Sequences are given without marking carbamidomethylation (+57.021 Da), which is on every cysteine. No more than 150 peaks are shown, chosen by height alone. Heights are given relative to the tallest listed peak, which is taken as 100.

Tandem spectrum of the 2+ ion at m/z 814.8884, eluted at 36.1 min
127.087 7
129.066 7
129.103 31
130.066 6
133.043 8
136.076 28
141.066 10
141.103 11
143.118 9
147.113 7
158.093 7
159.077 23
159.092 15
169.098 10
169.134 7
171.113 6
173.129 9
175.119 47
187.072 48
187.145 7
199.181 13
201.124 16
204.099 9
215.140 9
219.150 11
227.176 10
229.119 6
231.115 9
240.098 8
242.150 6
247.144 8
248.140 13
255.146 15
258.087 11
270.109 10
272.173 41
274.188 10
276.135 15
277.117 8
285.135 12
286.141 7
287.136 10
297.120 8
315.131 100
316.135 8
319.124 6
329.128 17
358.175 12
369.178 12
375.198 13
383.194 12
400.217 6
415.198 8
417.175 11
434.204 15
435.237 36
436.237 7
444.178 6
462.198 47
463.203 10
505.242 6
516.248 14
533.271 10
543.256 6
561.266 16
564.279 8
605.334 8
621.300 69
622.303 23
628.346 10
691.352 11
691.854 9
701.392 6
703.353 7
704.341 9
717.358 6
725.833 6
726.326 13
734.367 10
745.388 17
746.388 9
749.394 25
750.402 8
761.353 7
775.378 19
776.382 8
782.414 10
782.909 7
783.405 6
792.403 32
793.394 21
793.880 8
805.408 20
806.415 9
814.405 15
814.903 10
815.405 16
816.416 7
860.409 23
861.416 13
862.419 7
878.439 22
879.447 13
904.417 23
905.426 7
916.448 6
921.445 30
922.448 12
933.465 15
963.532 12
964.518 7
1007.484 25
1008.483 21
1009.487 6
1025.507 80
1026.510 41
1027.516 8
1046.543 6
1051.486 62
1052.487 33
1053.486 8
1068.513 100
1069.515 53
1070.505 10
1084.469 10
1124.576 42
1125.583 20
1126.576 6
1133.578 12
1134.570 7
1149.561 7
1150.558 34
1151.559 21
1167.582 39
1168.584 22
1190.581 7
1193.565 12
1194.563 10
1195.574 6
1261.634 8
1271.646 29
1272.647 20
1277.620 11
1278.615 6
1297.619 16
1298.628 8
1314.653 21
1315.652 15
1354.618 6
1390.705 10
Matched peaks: 175.119 = y1+; 272.173 = y2+; 435.237 = y3+; 564.279 = y4+; 621.300 = y5+; 792.403 = y6+; 921.445 = y7+; 1068.513 = y8+; 1167.582 = y9+; 1314.653 = y10+; 187.072 = b2+; 315.131 = b3+; 462.198 = b4+; 561.266 = b5+; 158.093 = y1-NH3+; 255.146 = y2-NH3+; 775.378 = y6-NH3+; 904.417 = y7-NH3+; 1051.486 = y8-NH3+; 1149.561 = y9-H2O+; 1150.558 = y9-NH3+; 1297.619 = y10-NH3+; 297.120 = b3-H2O+; 543.256 = b5-H2O+; 159.077 = a2+; 287.136 = a3+; 434.204 = a4+; 533.271 = a5+; 219.150 = int FV-CO; 247.144 = int FV; 248.140 = int QF-CO; 276.135 = int QF; 277.117 = int FE; 358.175 = int EK(carb)G; 505.242 = int FEK(carb)G; 136.076 = Y immonium; 316.135 = b3+ iso1; 436.237 = y3+ iso1; 463.203 = b4+ iso1; 622.303 = y5+ iso1; 776.382 = y6-NH3+ iso1; 905.426 = y7-NH3+ iso1; 922.448 = y7+ iso1; 1052.487 = y8-NH3+ iso1; 1053.486 = y8-NH3+ iso2; 1069.515 = y8+ iso1; 1151.559 = y9-NH3+ iso1; 1168.584 = y9+ iso1; 1298.628 = y10-NH3+ iso1; 1315.652 = y10+ iso1
Leading candidate: GEQFVFEK(carb)GEYPR (0.90)
Calculated monoisotopic mass: 1627.7631 Da | Intensity explained: 50% | Source protein: Beta-crystallin B2 (CRYBB2, P43320) | Protein positions: 69-81 | Taxon: Homo sapiens | Neutral mass: 1627.762 Da | Order not shown by the fragments: G1-E2

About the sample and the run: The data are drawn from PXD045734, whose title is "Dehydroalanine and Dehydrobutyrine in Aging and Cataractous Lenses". This one is from Homo sapiens. Sample details: material: lens fiber cells; extract: urea-insoluble fraction. Proteins were subjected to digestion with trypsin. Peptides were fragmented with HCD and the spectra were recorded on Q Exactive.